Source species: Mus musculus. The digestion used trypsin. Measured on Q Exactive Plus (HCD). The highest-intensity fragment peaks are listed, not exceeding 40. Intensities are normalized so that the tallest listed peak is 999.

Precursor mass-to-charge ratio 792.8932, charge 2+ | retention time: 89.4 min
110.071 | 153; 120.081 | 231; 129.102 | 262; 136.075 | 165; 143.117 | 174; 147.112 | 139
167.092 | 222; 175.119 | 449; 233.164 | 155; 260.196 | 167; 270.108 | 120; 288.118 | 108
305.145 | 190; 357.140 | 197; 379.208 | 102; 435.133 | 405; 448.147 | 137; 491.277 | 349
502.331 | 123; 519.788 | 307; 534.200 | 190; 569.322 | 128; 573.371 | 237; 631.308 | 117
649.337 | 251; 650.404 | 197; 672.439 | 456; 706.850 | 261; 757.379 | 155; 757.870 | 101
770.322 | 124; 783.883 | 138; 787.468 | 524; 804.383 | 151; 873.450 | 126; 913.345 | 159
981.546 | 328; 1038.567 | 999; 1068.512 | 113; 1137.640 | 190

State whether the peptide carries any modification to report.
Yes. The peptide carries the following: carbamidomethylation on C4 and carbamidomethylation on H7.

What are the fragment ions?
175.12 y1 +R | 502.33 y4 +TLL | 573.37 y5 +A | 672.44 y6 +V | 787.47 y7 +D | 981.55 y8 +H(+57.02) | 491.28 y8^2 | 1038.57 y9 +G | 519.79 y9^2 | 1137.64 y10 +V | 569.32 y10^2 | 649.34 y11^2 +C(+57.02) | 706.85 y12^2 +D | 757.38 y13^2 +T | 288.12 b3 +ATD | 448.15 b4 +C(+57.02) | 913.35 b8 | 270.11 b3-H2O | 783.88 precursor-H2O^2 | 110.07 H immonium

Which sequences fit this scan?
1. ATDC(+57.02)VGH(+57.02)DVATLLR (prob. 0.90)

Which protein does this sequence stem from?
Hexokinase-1 (Hk1, P17710), residues 681 to 694.

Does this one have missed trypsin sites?
Zero.